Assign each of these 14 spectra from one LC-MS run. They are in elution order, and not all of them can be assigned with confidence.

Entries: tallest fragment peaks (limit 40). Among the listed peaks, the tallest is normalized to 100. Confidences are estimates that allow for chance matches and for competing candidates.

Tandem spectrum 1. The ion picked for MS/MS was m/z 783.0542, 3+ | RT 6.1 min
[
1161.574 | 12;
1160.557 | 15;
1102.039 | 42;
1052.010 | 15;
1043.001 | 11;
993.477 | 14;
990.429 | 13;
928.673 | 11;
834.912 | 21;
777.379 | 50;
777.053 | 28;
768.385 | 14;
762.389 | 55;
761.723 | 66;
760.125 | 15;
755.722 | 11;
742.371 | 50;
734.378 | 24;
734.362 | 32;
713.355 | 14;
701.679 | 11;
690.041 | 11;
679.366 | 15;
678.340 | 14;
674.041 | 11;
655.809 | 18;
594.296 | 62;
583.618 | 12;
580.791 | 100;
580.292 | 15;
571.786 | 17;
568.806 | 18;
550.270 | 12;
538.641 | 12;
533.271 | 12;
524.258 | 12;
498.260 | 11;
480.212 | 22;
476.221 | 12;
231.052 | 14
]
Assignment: AAANQGKKSEMAPAQGQKASM[Oxidation]VQ (confidence 60%)
Observed mass: 2346.141 Da
Fragment assignments: 476.22 -> internal-KSEM | 480.21 -> y4 | 571.79 -> y11-H2O^2 | 580.79 -> y11^2 | 594.30 -> b12^2 | 678.34 -> b14^2 | 742.37 -> b15^2 | 761.72 -> parent-CH4SO^3 | 777.05 -> parent-H2O^3 | 777.38 -> parent-NH3^3 | 834.91 -> b17^2 | 1043.00 -> b21-NH3^2

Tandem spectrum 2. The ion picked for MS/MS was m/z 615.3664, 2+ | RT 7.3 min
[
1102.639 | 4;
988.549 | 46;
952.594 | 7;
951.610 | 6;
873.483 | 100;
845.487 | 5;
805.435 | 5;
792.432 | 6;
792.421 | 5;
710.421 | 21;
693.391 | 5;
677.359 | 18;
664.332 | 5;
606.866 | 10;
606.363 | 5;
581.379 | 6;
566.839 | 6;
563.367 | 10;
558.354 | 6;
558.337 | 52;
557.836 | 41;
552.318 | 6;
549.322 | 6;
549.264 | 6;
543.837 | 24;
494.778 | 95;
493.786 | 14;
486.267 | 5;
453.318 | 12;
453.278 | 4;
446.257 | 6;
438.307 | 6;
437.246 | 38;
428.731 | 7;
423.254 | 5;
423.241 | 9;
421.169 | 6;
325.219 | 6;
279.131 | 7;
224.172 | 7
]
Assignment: KLPVKKQEYP (confidence 99%)
Mods: none
Precursor error: +0.2 ppm
Source protein: Bile salt-activated lipase (Cel, Q64285)
Protein's organism: Mus musculus
Observed mass: 1228.718 Da
Fragment assignments: 224.17 -> b2-H2O | 279.13 -> y2 | 437.25 -> y7-H2O^2 | 438.31 -> b4 | 446.26 -> y7^2 | 453.32 -> internal-PVKK | 486.27 -> y8-NH3^2 | 494.78 -> y8^2 | 549.26 -> internal-KQEY | 549.32 -> b9-NH3^2 | 557.84 -> b9^2 | 558.34 -> b9^2+i | 581.38 -> internal-PVKKQ | 606.36 -> parent-H2O^2 | 664.33 -> y5 | 710.42 -> internal-PVKKQE | 792.42 -> y6 | 873.48 -> y7-H2O | 951.61 -> b8 | 988.55 -> y8

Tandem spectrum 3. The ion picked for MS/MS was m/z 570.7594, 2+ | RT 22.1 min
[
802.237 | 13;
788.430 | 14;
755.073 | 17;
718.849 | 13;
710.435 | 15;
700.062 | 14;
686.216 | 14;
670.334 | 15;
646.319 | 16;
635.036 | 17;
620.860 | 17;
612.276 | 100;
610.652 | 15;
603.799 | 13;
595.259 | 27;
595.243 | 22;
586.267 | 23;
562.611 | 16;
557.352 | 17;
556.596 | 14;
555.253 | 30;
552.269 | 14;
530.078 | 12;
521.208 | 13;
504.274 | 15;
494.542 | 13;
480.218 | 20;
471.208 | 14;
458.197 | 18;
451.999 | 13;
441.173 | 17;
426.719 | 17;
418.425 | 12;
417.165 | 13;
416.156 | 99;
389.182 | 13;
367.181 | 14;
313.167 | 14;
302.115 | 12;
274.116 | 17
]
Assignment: NDWIGPPNNN (confidence 90%)
Mods: none
Precursor error: +4.1 ppm
Observed mass: 1139.504 Da
Fragment assignments: 416.16 -> b3 | 441.17 -> y4-NH3 | 458.20 -> y4 | 555.25 -> y5 | 586.27 -> b5 | 595.24 -> y6-NH3 | 612.28 -> y6

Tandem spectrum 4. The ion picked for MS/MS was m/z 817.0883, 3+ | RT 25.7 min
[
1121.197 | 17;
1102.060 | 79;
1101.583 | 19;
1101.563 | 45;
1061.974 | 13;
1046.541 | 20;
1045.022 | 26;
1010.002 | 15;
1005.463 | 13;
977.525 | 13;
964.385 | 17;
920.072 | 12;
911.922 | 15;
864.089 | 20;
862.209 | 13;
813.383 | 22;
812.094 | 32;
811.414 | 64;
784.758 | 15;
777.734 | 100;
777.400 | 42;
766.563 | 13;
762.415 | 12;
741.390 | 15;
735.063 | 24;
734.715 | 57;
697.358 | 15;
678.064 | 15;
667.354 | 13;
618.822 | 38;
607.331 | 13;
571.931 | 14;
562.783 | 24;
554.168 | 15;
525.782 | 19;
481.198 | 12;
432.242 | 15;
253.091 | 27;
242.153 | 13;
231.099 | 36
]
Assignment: DHSGVQRTELLPGDRENLAIQT (confidence 90%)
Mods: none
Precursor error: +3.0 ppm
Source protein: Insulin-like growth factor-binding protein 7 (Igfbp7, Q61581)
Protein's organism: Mus musculus
Observed mass: 2448.243 Da
Fragment assignments: 231.10 -> y2-NH3 | 253.09 -> b2 | 432.24 -> y4 | 618.82 -> b11^2 | 667.35 -> b12^2 | 811.41 -> parent-NH3^3 | 977.53 -> y17^2 | 1045.02 -> b19^2 | 1046.54 -> y19-H2O^2 | 1101.56 -> b20^2 | 1102.06 -> b20^2+i

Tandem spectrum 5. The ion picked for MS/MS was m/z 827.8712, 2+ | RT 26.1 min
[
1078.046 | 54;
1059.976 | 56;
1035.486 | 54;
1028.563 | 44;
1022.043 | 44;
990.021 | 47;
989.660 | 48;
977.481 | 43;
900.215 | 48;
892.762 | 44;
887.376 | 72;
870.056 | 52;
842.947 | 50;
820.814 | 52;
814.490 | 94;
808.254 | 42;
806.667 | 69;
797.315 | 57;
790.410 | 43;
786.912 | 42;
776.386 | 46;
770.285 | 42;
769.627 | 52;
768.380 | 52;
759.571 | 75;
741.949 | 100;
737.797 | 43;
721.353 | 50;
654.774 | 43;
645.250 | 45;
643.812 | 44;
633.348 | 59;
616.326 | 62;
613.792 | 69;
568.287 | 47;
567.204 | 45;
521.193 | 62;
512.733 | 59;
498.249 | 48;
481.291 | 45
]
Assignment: ALEPEDLPQAAEQDE (confidence 60%)
Observed mass: 1653.728 Da
Fragment assignments: 768.38 -> b7 | 887.38 -> y8

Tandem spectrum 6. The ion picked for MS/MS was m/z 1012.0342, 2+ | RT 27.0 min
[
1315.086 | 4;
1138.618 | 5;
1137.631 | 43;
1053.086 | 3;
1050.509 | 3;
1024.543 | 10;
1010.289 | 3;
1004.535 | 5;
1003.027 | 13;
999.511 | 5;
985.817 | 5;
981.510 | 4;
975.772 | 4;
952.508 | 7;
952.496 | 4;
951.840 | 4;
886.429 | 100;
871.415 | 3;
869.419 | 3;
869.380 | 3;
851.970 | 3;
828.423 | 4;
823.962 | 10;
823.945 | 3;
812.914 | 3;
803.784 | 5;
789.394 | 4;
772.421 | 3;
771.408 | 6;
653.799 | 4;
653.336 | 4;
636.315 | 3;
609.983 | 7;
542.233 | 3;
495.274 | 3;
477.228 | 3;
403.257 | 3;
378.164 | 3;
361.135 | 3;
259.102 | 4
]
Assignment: VRSSNNLGPVLPPTNVGSNT (confidence 90%)
Mods: none
Precursor error: +2.2 ppm
Source protein: Islet amyloid polypeptide (Iapp, P12968)
Protein's organism: Mus musculus
Observed mass: 2022.054 Da
Fragment assignments: 259.10 -> internal-GSN | 361.14 -> y4-NH3 | 378.16 -> y4 | 477.23 -> y5 | 771.41 -> b7 | 828.42 -> b8 | 851.97 -> b17^2 | 886.43 -> y9 | 952.51 -> b19^2 | 981.51 -> y10-H2O | 999.51 -> y10 | 1003.03 -> parent-H2O^2 | 1024.54 -> b10 | 1137.63 -> b11

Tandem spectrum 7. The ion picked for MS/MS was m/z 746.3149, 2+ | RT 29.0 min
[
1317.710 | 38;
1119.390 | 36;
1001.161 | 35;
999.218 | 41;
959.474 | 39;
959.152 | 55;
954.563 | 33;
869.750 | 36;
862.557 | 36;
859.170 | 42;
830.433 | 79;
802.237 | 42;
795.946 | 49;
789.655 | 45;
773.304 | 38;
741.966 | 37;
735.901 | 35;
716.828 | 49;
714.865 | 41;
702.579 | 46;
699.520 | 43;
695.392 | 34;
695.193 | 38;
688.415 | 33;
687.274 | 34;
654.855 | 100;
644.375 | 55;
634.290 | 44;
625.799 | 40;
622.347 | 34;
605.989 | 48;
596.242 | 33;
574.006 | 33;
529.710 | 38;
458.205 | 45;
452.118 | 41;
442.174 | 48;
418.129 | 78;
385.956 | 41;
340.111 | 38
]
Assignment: [Acetyl]-MEDEDGEDRALLG (confidence 90%)
Mods: acetylation on the N-terminus
Precursor error: -2.9 ppm
Source protein: Lysosomal dipeptide transporter MFSD1 (Mfsd1, Q9DC37)
Protein's organism: Mus musculus
Observed mass: 1490.615 Da
Fragment assignments: 418.13 -> b3 | 644.38 -> y6 | 830.43 -> y8 | 1119.39 -> b9

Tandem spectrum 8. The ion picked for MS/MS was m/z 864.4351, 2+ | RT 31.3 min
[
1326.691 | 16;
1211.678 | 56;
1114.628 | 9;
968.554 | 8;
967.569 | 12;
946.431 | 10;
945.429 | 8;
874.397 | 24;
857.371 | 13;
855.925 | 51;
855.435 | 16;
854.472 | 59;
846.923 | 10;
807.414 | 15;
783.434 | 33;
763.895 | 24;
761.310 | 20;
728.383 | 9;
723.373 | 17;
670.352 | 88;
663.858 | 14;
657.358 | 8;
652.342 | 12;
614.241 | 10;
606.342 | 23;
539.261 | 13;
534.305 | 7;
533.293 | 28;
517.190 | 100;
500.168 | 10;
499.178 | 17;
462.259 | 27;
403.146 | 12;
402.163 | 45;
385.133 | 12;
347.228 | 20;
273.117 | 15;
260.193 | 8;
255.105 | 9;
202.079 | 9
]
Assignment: NSAEDPFIAIHADSKL (confidence 99%)
Mods: none
Precursor error: +1.8 ppm
Observed mass: 1726.856 Da
Fragment assignments: 202.08 -> b2 | 255.11 -> b3-H2O | 260.19 -> y2 | 273.12 -> b3 | 347.23 -> y3 | 385.13 -> b4-NH3 | 402.16 -> b4 | 403.15 -> internal-SAED | 462.26 -> y4 | 499.18 -> b5-H2O | 500.17 -> b5-NH3 | 517.19 -> b5 | 533.29 -> y5 | 606.34 -> y11^2 | 614.24 -> b6 | 652.34 -> y6-H2O | 663.86 -> y12^2 | 670.35 -> y6 | 728.38 -> y13^2 | 761.31 -> b7 | 763.90 -> y14^2 | 783.43 -> y7 | 807.41 -> y15^2 | 854.47 -> y8 | 855.44 -> parent-H2O^2 | 855.93 -> parent-NH3^2 | 857.37 -> b8-NH3 | 874.40 -> b8 | 945.43 -> b9 | 967.57 -> y9 | 1114.63 -> y10 | 1211.68 -> y11 | 1326.69 -> y12

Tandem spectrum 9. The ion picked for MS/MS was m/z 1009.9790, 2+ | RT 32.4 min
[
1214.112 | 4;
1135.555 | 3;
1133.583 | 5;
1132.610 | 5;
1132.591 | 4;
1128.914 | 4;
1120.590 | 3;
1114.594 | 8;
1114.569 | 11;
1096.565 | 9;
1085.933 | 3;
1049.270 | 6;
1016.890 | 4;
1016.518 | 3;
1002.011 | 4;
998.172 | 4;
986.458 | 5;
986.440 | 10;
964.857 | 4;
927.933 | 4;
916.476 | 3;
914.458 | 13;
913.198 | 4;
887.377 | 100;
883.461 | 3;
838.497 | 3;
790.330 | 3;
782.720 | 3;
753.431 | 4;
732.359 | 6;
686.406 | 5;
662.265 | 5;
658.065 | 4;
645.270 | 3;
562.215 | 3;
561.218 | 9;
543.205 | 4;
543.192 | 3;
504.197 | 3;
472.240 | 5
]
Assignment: SLPTYEQLTVPQTGPDEGS (confidence 90%)
Mods: none
Precursor error: -2.3 ppm
Source protein: Potassium voltage-gated channel subfamily KQT member 1 (Kcnq1, P97414)
Protein's organism: Mus musculus
Observed mass: 2017.943 Da
Fragment assignments: 472.24 -> internal-EQLT | 504.20 -> y5 | 543.21 -> y6-H2O | 561.22 -> y6 | 662.27 -> y7 | 732.36 -> internal-PTYEQL | 790.33 -> y8 | 887.38 -> y9 | 914.46 -> b8-H2O | 986.44 -> y10 | 1114.57 -> b10-H2O | 1132.59 -> b10

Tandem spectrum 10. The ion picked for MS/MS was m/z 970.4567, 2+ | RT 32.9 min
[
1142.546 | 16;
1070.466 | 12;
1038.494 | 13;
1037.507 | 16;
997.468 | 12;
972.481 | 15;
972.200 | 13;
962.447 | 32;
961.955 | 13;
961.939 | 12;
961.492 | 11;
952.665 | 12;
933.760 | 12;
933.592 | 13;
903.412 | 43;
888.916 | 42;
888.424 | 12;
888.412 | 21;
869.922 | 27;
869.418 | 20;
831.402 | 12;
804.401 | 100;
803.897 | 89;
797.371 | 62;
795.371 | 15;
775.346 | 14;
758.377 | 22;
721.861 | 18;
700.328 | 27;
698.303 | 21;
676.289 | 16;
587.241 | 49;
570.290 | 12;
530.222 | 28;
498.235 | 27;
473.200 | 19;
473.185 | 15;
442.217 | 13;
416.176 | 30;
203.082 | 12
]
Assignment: MAMPSGTVQPKQDAFANF (confidence 90%)
Mods: none
Precursor error: +1.1 ppm
Source protein: Clathrin interactor 1 (Clint1, Q99KN9)
Protein's organism: Mus musculus
Observed mass: 1938.899 Da
Fragment assignments: 203.08 -> b2 | 498.24 -> y4 | 570.29 -> internal-PSGTVQ | 676.29 -> b7 | 775.35 -> b8 | 795.37 -> b15^2 | 803.90 -> y15^2 | 804.40 -> y15^2+i | 869.42 -> y16^2 | 869.92 -> y16^2+i | 903.41 -> b9 | 961.94 -> parent-NH3^2 | 1037.51 -> y9

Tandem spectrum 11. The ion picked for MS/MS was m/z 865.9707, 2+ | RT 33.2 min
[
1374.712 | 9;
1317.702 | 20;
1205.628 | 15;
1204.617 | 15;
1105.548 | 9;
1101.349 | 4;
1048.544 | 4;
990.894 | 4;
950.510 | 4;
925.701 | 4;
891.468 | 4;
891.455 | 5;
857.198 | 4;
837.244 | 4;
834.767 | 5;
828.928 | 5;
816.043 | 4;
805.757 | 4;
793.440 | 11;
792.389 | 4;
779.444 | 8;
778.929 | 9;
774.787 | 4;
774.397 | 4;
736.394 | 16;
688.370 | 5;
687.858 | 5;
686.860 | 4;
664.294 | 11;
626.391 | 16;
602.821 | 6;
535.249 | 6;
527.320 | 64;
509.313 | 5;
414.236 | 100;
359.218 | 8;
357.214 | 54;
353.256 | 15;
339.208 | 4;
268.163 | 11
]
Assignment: VGSYQEKVDVVLGPIQ (confidence 99%)
Mods: none
Precursor error: +1.0 ppm
Source protein: Scavenger receptor cysteine-rich domain-containing protein DMBT1 (Dmbt1, Q60997)
Protein's organism: Mus musculus
Observed mass: 1729.927 Da
Fragment assignments: 357.21 -> y3 | 414.24 -> y4 | 527.32 -> y5 | 535.25 -> b5 | 602.82 -> b11^2 | 626.39 -> y6 | 664.29 -> b6 | 687.86 -> b13^2 | 736.39 -> b14^2 | 778.93 -> y14-H2O^2 | 792.39 -> b7 | 891.46 -> b8 | 1105.55 -> b10 | 1204.62 -> b11 | 1205.63 -> b11+i | 1317.70 -> b12 | 1374.71 -> b13

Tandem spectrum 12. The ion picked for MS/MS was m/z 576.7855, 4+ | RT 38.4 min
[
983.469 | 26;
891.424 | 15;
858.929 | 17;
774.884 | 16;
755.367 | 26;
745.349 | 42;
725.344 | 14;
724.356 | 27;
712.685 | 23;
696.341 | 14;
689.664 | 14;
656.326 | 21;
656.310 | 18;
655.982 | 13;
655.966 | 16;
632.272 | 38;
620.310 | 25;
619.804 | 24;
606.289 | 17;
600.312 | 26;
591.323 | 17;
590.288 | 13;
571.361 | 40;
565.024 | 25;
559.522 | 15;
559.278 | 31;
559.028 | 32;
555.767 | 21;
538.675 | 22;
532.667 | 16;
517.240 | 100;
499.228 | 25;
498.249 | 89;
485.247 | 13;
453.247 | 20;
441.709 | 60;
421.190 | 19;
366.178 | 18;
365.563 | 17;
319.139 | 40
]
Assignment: APAVGQFWHVTDLHLDPTYH (confidence 99%)
Mods: none
Precursor error: +0.2 ppm
Source protein: Cyclic GMP-AMP phosphodiesterase SMPDL3A (Smpdl3a, P70158)
Protein's organism: Mus musculus
Observed mass: 2303.113 Da
Fragment assignments: 319.14 -> y2 | 366.18 -> internal-DLH | 441.71 -> y7^2 | 453.25 -> internal-PAVGQ | 498.25 -> y8^2 | 499.23 -> y4-H2O | 517.24 -> y4 | 555.77 -> y9^2 | 559.03 -> y19^4 | 559.28 -> y19^4+i | 600.31 -> internal-PAVGQF | 606.29 -> y10^2 | 632.27 -> y5 | 655.98 -> y16^3 | 656.31 -> y16^3+i | 712.69 -> y18^3 | 724.36 -> y12^2 | 745.35 -> y6 | 983.47 -> y16^2

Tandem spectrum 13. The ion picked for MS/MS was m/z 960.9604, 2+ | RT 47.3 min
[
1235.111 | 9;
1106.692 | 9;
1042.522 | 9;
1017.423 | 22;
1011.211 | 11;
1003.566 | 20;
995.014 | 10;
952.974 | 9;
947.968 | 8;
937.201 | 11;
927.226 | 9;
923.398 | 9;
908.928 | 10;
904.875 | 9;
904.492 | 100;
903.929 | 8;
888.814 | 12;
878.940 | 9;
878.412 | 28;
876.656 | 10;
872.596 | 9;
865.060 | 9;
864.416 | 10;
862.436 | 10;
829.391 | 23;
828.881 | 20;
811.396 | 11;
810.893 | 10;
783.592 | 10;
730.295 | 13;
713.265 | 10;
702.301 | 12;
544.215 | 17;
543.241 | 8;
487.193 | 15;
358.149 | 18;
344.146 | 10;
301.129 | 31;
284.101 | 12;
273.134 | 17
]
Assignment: NWGEGWGMVPSDRALVF (confidence 99%)
Mods: none
Precursor error: +3.8 ppm
Observed mass: 1919.906 Da
Fragment assignments: 273.13 -> a2 | 284.10 -> b2-NH3 | 301.13 -> b2 | 358.15 -> b3 | 487.19 -> b4 | 544.22 -> b5 | 702.30 -> a6 | 713.27 -> b6-NH3 | 730.30 -> b6 | 810.89 -> y15^2 | 811.40 -> y15^2+i | 828.88 -> b15^2 | 878.41 -> b16^2 | 903.93 -> y16^2 | 904.49 -> y8 | 1003.57 -> y9 | 1017.42 -> b9

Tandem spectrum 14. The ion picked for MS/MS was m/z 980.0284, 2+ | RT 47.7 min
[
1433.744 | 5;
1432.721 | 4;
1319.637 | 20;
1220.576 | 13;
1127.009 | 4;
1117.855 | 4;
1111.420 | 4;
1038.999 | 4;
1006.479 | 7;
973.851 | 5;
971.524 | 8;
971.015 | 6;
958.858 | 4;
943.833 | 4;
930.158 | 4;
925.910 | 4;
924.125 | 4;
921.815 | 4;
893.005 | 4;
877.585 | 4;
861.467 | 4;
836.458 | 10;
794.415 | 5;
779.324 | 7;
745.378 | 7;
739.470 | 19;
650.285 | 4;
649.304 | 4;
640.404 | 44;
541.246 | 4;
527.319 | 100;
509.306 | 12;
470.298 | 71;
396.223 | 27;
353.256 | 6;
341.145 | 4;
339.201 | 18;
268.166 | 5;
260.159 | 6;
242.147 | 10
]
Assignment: DVGSYQEKVDVVLGPIQL (confidence 90%)
Mods: none
Precursor error: +3.2 ppm
Source protein: Scavenger receptor cysteine-rich domain-containing protein DMBT1 (Dmbt1, Q60997)
Protein's organism: Mus musculus
Observed mass: 1958.042 Da
Fragment assignments: 242.15 -> y2-H2O | 260.16 -> y2 | 268.17 -> internal-LGP | 339.20 -> internal-PIQ | 341.15 -> b4-H2O | 396.22 -> internal-GPIQ | 470.30 -> y4 | 527.32 -> y5 | 640.40 -> y6 | 650.29 -> b6 | 739.47 -> y7 | 745.38 -> b14^2 | 779.32 -> b7 | 971.02 -> parent-H2O^2 | 971.52 -> parent-NH3^2 | 1006.48 -> b9 | 1220.58 -> b11 | 1319.64 -> b12 | 1432.72 -> b13

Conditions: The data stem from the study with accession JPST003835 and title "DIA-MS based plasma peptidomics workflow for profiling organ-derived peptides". The origin of the sample is Mus musculus. Endogenous peptide extraction from mouse plasma (6 µL equivalent) and organs (400 µg equivalent); timsTOF HT LC-MS with DDA and DIA acquisition; some liver DDA runs compare precursor charge ranges 1-5 and 2-5. Experimental condition: material: pancreas; extract: endogenous peptide extract. Take into account that no protease digestion was applied to these peptides. Spectra from timsTOF HT.